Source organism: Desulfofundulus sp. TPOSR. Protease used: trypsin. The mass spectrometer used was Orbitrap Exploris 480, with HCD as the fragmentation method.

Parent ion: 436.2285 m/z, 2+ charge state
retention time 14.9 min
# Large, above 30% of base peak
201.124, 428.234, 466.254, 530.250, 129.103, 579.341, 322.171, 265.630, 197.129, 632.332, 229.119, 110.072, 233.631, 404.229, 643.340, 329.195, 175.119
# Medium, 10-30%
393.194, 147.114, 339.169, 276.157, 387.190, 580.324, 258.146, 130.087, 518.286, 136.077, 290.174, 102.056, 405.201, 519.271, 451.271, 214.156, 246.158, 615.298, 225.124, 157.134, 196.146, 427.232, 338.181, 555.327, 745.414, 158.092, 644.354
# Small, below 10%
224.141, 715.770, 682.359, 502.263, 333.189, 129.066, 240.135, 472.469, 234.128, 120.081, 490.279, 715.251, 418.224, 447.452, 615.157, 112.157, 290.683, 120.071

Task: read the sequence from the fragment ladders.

Precursor m/z 436.2285, charge 2+, neutral mass 870.442 Da.

y ions read from the C-terminal end; the starting point is water plus a proton (19.018):
y1 175.119: +156.101 = R
y2 246.158: +71.039 = A
y3 393.194: +147.036 = M(+15.99)
y4 530.250: +137.056 = H
y5 643.340: +113.090 = L/I
Last y ion to MH+: 228.11 = a gap that could be D + L/I, or E + V, or M + P

Partial sequence: [gap 228.11]LHM[Oxidation]AR. Each L may be isoleucine.

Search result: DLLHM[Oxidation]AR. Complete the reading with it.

Gap 228.11 -> DL (228.111)
Total: 870.438 Da calculated, 870.442 Da from the precursor.

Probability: 95%
Ion assignments: 201.124: a2+; 466.254: y4-CH4SO+; 530.250: y4+; 579.341: y5-CH4SO+; 322.171: y5++; 265.630: y4++; 229.119: b2+; 110.072: imm H; 233.631: y4-CH4SO++; 404.229: p-CH4SO++; 643.340: y5+; 329.195: y3-CH4SO+; 175.119: y1+; 393.194: y3+; 290.174: y5-CH4SO++; 246.158: y2+; 158.092: y1-NH3+; 240.135: b4++